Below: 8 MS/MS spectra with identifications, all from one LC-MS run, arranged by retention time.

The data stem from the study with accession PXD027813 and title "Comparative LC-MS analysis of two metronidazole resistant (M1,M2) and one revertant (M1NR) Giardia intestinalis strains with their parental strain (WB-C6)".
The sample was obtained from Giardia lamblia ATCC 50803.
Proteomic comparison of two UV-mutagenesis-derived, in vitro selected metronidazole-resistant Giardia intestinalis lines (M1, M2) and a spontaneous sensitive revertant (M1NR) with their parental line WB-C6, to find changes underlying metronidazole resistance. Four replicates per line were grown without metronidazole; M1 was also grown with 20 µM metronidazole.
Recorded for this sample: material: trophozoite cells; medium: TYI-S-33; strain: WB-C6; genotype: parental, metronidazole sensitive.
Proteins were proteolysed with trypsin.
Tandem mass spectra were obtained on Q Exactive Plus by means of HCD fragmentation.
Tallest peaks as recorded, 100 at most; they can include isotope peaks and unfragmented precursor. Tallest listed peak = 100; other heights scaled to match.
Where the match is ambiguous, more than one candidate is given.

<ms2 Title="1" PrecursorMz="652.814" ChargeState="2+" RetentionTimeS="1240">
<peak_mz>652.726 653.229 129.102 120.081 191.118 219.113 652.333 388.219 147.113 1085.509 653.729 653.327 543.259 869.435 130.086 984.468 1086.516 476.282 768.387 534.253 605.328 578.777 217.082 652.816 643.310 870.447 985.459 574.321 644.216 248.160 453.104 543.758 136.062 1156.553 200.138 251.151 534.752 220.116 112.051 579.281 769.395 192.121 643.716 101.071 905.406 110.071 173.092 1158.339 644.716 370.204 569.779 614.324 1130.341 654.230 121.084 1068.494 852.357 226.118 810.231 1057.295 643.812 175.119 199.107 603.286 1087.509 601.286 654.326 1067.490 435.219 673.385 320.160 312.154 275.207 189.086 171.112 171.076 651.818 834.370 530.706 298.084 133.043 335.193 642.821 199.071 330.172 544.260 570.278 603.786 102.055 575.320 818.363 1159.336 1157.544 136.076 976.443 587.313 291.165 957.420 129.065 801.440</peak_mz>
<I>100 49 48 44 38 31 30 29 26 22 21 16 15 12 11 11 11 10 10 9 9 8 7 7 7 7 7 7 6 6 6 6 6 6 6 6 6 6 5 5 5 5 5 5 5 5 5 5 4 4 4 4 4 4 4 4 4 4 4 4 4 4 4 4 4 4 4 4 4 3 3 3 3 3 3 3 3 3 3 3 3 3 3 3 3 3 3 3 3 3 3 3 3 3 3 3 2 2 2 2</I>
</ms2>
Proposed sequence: FATDTYESNKK isolated at M+1
Confidence in the match: 0.99
Modifications: none
Molecular formula: C57H86N14O21
Calculated mass: 1302.6092 Da
Explained intensity: 47%
Assignments: 147.113 (y1) | 275.207 (y2) | 476.282 (y4) | 605.328 (y5) | 768.387 (y6) | 869.435 (y7) | 435.219 (y7^2+) | 984.468 (y8) | 1085.509 (y9) | 543.259 (y9^2+) | 1156.553 (y10) | 578.777 (y10^2+) | 219.113 (b2) | 320.160 (b3) | 129.102 (y1-H2O) | 130.086 (y1-NH3) | 587.313 (y5-H2O) | 1067.490 (y9-H2O) | 534.253 (y9-H2O^2+) | 191.118 (a2) | 643.310 (p-H2O^2+) | 173.092 (int AT) | 189.086 (int TD-CO) | 199.071 (int TD-H2O) | 217.082 (int TD) | 102.055 (imm. E) | 120.081 (imm. F) | 136.076 (imm. Y) | 121.084 (imm. F M+1) | 192.121 (a2 M+1) | 220.116 (b2 M+1) | 534.752 (y9-H2O^2+ M+1) | 543.758 (y9^2+ M+1) | 544.260 (y9^2+ M+2) | 579.281 (y10^2+ M+1) | 643.812 (p-H2O^2+ M+1) | 769.395 (y6 M+1) | 1068.494 (y9-H2O M+1) | 1086.516 (y9 M+1)

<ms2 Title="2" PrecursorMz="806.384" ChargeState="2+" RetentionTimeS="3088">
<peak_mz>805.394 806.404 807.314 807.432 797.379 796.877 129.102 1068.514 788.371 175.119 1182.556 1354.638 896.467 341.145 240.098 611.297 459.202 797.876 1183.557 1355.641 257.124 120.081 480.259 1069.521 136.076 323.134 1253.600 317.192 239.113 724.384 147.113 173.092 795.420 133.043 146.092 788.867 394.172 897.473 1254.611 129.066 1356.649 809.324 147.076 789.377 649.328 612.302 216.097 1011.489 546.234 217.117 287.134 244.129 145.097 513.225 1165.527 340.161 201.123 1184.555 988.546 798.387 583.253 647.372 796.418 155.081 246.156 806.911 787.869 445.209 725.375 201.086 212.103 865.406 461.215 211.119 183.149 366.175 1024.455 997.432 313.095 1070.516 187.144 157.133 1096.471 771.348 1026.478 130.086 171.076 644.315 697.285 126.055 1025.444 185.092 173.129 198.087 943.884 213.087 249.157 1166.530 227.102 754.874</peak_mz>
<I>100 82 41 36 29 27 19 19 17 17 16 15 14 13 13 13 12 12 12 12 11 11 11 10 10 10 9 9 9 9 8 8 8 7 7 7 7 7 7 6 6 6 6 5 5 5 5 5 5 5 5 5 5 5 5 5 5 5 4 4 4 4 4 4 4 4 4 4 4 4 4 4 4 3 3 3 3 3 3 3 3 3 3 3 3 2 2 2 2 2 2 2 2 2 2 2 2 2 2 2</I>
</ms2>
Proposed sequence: QQTANGDTALMYAAR isolated at M+1
Confidence in the match: 0.99
Modifications: none
Molecular formula: C66H107N21O24S
Calculated mass: 1609.7519 Da
Explained intensity: 42%
Assignments: 175.119 (y1) | 246.156 (y2) | 317.192 (y3) | 480.259 (y4) | 611.297 (y5) | 724.384 (y6) | 795.420 (y7) | 896.467 (y8) | 1011.489 (y9) | 1068.514 (y10) | 1182.556 (y11) | 1253.600 (y12) | 1354.638 (y13) | 257.124 (b2) | 1165.527 (y11-NH3) | 239.113 (b2-H2O) | 240.098 (b2-NH3) | 340.161 (b3-H2O) | 341.145 (b3-NH3) | 583.253 (b6-NH3) | 697.285 (b7-H2O) | 796.877 (p-H2O^2+) | 797.379 (p-NH3^2+) | 145.097 (int TA-CO) | 155.081 (int TA-H2O) | 173.092 (int TA) | 287.134 (int TAN) | 136.076 (imm. Y) | 612.302 (y5 M+1) | 796.418 (y7 M+1) | 797.876 (p-NH3^2+ M+1) | 897.473 (y8 M+1) | 1069.521 (y10 M+1) | 1070.516 (y10 M+2) | 1166.530 (y11-NH3 M+1) | 1183.557 (y11 M+1) | 1184.555 (y11 M+2) | 1254.611 (y12 M+1) | 1355.641 (y13 M+1) | 1356.649 (y13 M+2)

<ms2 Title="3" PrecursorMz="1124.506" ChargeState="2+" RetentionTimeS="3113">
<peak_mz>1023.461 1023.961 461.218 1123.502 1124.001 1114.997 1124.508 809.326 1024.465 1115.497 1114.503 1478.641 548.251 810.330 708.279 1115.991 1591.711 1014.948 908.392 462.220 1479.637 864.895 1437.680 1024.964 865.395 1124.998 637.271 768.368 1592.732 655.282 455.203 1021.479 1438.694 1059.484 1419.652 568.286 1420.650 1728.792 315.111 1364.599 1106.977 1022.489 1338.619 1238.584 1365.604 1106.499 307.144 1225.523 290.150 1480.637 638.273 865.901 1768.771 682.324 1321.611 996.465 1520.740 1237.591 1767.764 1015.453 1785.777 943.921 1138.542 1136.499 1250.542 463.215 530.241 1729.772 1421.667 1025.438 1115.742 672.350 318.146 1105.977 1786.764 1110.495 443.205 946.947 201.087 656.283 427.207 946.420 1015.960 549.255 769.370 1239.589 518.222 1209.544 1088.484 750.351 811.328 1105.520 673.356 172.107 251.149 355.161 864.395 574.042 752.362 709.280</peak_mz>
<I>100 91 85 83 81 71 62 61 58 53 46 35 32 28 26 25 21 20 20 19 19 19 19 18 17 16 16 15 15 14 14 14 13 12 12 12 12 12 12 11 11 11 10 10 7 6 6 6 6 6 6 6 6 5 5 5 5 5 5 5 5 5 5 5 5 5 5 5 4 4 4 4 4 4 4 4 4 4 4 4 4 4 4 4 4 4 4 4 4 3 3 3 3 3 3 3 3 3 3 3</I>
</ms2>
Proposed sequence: EAPGYHLNNNDLVTC[+57.0215]SPGC[+57.0215]K isolated at M+2
Confidence in the match: 0.99
Modifications: carbamidomethylation on C15 and carbamidomethylation on C19
Molecular formula: C93H144N28O33S2
Calculated mass: 2244.9892 Da
Explained intensity: 89%
Assignments: 307.144 (y2) | 461.218 (y4) | 548.251 (y5) | 708.279 (y6) | 809.326 (y7) | 908.392 (y8) | 1021.479 (y9) | 1136.499 (y10) | 1250.542 (y11) | 1364.599 (y12) | 1478.641 (y13) | 1591.711 (y14) | 1728.792 (y15) | 864.895 (y15^2+) | 946.420 (y16^2+) | 1023.461 (y18^2+) | 201.087 (b2) | 355.161 (b4) | 518.222 (b5) | 655.282 (b6) | 768.368 (b7) | 996.465 (b9) | 1110.495 (b10) | 1225.523 (b11) | 1338.619 (b12) | 1437.680 (b13) | 1785.777 (b16) | 443.205 (y4-H2O) | 530.241 (y5-H2O) | 1014.948 (y18-NH3^2+) | 637.271 (b6-H2O) | 750.351 (b7-H2O) | 864.395 (b8-H2O) | 1419.652 (b13-H2O) | 1520.740 (b14-H2O) | 1767.764 (b16-H2O) | 1114.503 (p-H2O^2+) | 1114.997 (p-NH3^2+) | 1123.502 (p^2+) | 251.149 (int HL) | 315.111 (int PGC[+57.0215]) | 318.146 (int PGY) | 455.203 (int PGYH) | 568.286 (int PGYHL) | 462.220 (y4 M+1) | 549.255 (y5 M+1) | 638.273 (b6-H2O M+1) | 656.283 (b6 M+1) | 709.280 (y6 M+1) | 769.370 (b7 M+1) | 810.330 (y7 M+1) | 811.328 (y7 M+2) | 865.395 (y15^2+ M+1) | 865.901 (y15^2+ M+2) | 1015.453 (y18-NH3^2+ M+1) | 1015.960 (y18-NH3^2+ M+2) | 1022.489 (y9 M+1) | 1023.961 (y18^2+ M+1) | 1024.465 (y18^2+ M+2) | 1024.964 (y18^2+ M+3) | 1115.497 (p-NH3^2+ M+1) | 1115.991 (p-NH3^2+ M+2) | 1124.001 (p^2+ M+1) | 1124.508 (p^2+ M+2) | 1365.604 (y12 M+1) | 1420.650 (b13-H2O M+1) | 1438.694 (b13 M+1) | 1479.637 (y13 M+1) | 1480.637 (y13 M+2) | 1768.771 (b16-H2O M+1)

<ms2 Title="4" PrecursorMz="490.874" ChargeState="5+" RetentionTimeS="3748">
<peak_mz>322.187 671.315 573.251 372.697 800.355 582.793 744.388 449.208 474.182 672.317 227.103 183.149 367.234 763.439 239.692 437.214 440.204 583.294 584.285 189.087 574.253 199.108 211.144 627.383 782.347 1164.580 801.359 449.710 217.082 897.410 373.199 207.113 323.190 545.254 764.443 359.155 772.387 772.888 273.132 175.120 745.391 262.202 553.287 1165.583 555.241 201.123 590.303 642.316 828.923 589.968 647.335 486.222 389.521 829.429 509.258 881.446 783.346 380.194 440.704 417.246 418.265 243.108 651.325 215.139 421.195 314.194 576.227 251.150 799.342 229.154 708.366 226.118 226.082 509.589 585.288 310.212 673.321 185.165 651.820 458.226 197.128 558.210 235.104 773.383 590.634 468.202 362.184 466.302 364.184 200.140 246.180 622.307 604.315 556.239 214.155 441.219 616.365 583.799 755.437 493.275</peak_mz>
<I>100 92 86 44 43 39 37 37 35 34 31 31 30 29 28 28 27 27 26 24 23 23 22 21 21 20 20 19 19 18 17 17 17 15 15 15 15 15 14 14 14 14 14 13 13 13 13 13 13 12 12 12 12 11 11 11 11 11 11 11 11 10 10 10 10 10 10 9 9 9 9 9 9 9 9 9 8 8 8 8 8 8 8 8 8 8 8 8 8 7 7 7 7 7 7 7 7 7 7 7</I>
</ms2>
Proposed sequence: IKPLVNQIEIHPWHPNDATVK isolated at M+1
Confidence in the match: 0.99
Modifications: none
Molecular formula: C113H177N31O30
Calculated mass: 2448.3278 Da
Explained intensity: 22%
Assignments: 246.180 (y2) | 418.265 (y4) | 647.335 (y6) | 744.388 (y7) | 372.697 (y7^2+) | 881.446 (y8) | 1164.580 (y10) | 582.793 (y10^2+) | 651.325 (y11^2+) | 772.387 (y13^2+) | 828.923 (y14^2+) | 229.154 (y2-NH3) | 201.123 (y4-NH3^2+) | 364.184 (y7-NH3^2+) | 642.316 (y11-H2O^2+) | 373.199 (y7^2+ M+1) | 583.294 (y10^2+ M+1) | 583.799 (y10^2+ M+2) | 651.820 (y11^2+ M+1) | 745.391 (y7 M+1) | 772.888 (y13^2+ M+1) | 773.383 (y13^2+ M+2) | 829.429 (y14^2+ M+1) | 1165.583 (y10 M+1)

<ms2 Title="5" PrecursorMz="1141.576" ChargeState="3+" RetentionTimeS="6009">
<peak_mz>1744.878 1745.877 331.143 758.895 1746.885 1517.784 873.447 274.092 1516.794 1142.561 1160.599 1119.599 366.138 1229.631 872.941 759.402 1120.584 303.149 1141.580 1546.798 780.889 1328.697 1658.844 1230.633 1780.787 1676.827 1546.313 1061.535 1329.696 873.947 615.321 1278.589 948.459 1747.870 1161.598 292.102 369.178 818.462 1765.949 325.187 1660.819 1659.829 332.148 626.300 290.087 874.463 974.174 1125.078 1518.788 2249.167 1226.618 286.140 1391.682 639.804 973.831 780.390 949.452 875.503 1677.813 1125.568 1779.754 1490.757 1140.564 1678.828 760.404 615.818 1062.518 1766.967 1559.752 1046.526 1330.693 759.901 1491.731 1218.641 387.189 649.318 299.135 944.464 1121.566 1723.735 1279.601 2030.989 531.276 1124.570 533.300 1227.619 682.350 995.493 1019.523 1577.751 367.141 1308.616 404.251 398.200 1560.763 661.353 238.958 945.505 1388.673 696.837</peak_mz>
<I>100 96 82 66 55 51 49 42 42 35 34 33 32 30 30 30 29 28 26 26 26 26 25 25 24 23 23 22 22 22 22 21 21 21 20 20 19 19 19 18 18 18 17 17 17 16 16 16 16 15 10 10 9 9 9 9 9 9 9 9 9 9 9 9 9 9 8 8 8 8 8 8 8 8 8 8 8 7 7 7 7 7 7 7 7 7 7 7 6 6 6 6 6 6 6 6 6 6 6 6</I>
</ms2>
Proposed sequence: C[+57.0215]GIPSNNVAEHVIVSVPMPSNVSDVTAIESLGK isolated at M+2
Confidence in the match: 0.90
Modifications: carbamidomethylation on C1
Molecular formula: C146H242N40O50S2
Calculated mass: 3419.7065 Da
Explained intensity: 48%
Assignments: 404.251 (y4) | 533.300 (y5) | 818.462 (y8) | 1119.599 (y11) | 1218.641 (y12) | 1516.794 (y15) | 758.895 (y15^2+) | 1744.878 (y17) | 872.941 (y17^2+) | 331.143 (b3) | 1278.589 (b12) | 639.804 (b12^2+) | 1391.682 (b13) | 1490.757 (b14) | 1577.751 (b15) | 1676.827 (b16) | 1559.752 (b15-H2O) | 780.390 (b15-H2O^2+) | 780.889 (b15-NH3^2+) | 1658.844 (b16-H2O) | 944.464 (b18-NH3^2+) | 303.149 (a3) | 299.135 (int PSN) | 387.189 (int DVTA) | 398.200 (int PSNV) | 626.300 (int PMPSNV) | 332.148 (b3 M+1) | 759.402 (y15^2+ M+1) | 759.901 (y15^2+ M+2) | 760.404 (y15^2+ M+3) | 873.447 (y17^2+ M+1) | 873.947 (y17^2+ M+2) | 1279.601 (b12 M+1) | 1560.763 (b15-H2O M+1) | 1745.877 (y17 M+1) | 1746.885 (y17 M+2)

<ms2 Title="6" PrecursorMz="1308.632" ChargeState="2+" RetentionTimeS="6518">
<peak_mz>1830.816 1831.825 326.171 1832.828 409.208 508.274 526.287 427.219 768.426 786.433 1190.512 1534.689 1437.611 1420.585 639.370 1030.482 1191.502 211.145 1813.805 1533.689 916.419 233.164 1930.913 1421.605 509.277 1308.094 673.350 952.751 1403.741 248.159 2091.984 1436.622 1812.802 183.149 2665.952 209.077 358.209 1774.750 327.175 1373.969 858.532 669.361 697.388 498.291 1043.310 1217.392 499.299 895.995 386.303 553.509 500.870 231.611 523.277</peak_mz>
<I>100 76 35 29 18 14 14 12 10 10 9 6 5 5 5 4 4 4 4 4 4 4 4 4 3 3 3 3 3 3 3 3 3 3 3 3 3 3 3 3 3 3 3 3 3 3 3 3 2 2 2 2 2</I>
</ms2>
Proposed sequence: LFPLDTVPAEITEC[+57.0215]GGSASFEFTK
Confidence in the match: 0.90
Modifications: carbamidomethylation on C14
Molecular formula: C118H178N26O39S
Calculated mass: 2615.2465 Da
Explained intensity: 74%
Assignments: 248.159 (y2) | 916.419 (y8) | 1030.482 (y10) | 1190.512 (y11) | 1420.585 (y13) | 1533.689 (y14) | 1830.816 (y17) | 358.209 (b3) | 786.433 (b7) | 1812.802 (y17-H2O) | 1813.805 (y17-NH3) | 669.361 (b6-H2O) | 768.426 (b7-H2O) | 233.164 (a2) | 183.149 (int PL-CO) | 211.145 (int PL) | 326.171 (int PLD) | 427.219 (int PLDT) | 526.287 (int PLDTV) | 327.175 (int PLD M+1) | 1534.689 (y14 M+1) | 1831.825 (y17 M+1) | 1832.828 (y17 M+2)

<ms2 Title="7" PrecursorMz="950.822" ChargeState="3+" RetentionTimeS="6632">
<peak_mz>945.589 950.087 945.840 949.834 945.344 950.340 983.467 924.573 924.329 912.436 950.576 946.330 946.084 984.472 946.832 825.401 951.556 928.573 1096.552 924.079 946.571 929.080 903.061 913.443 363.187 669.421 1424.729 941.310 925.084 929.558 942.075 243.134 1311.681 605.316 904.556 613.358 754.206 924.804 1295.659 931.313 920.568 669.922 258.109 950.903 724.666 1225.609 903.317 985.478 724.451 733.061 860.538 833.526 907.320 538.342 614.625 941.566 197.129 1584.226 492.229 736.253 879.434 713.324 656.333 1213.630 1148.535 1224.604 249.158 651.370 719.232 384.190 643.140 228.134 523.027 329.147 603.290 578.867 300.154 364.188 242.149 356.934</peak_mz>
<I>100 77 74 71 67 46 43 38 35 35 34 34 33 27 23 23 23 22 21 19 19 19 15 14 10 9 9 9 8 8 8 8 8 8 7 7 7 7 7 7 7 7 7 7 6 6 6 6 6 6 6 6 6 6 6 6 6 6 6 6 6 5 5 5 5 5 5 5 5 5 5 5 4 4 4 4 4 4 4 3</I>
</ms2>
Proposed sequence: EKELLQENIDVLEAQLASGYLESEK isolated at M+2
Confidence in the match: 0.90
Modifications: none
Molecular formula: C124H202N30O46
Calculated mass: 2847.4389 Da
Explained intensity: 20%
Assignments: 363.187 (y3) | 492.229 (y4) | 605.316 (y5) | 825.401 (y7) | 912.436 (y8) | 983.467 (y9) | 1096.552 (y10) | 1224.604 (y11) | 1295.659 (y12) | 613.358 (b5) | 1311.681 (b11) | 656.333 (b11^2+) | 1424.729 (p^2+) | 329.147 (int EAQ) | 364.188 (y3 M+1) | 913.443 (y8 M+1) | 984.472 (y9 M+1) | 985.478 (y9 M+2) | 1225.609 (y11 M+1)

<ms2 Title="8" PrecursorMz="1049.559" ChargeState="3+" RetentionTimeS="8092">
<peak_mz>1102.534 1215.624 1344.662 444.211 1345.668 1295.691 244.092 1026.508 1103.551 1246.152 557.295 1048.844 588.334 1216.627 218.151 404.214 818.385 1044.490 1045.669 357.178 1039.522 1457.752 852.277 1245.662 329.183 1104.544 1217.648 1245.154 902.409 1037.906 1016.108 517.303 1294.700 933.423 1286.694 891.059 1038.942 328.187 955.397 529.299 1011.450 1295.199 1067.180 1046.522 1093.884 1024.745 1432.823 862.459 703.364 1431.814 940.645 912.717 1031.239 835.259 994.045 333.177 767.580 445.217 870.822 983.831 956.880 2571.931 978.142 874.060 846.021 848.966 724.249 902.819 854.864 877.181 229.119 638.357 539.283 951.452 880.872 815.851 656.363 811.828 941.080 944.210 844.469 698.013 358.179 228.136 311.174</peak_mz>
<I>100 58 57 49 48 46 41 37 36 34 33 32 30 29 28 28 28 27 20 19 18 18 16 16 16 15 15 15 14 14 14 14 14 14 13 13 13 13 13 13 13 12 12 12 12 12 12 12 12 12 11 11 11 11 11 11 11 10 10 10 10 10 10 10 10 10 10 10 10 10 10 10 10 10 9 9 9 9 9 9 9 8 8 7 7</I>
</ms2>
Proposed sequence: TVQDIVGLIQHVQQQIELGNLDDALADAK isolated at M+2
Confidence in the match: 0.99
Modifications: none
Molecular formula: C136H226N38O47
Calculated mass: 3143.6463 Da
Explained intensity: 60%
Assignments: 218.151 (y2) | 333.177 (y3) | 404.214 (y4) | 517.303 (y5) | 588.334 (y6) | 703.364 (y7) | 818.385 (y8) | 1102.534 (y11) | 1215.624 (y12) | 1344.662 (y13) | 1457.752 (y14) | 1039.522 (y19^2+) | 1103.551 (y20^2+) | 1245.154 (y23^2+) | 1294.700 (y24^2+) | 329.183 (b3) | 444.211 (b4) | 557.295 (b5) | 656.363 (b6) | 1431.814 (b13) | 844.469 (b15^2+) | 311.174 (b3-H2O) | 539.283 (b5-H2O) | 638.357 (b6-H2O) | 1286.694 (b12-NH3) | 529.299 (a5) | 228.136 (int VQ) | 229.119 (int DI) | 244.092 (int QD) | 328.187 (int DIV) | 357.178 (int QDI) | 358.179 (int QDI M+1) | 445.217 (b4 M+1) | 1216.627 (y12 M+1) | 1245.662 (y23^2+ M+1) | 1295.199 (y24^2+ M+1) | 1295.691 (y24^2+ M+2) | 1345.668 (y13 M+1) | 1432.823 (b13 M+1)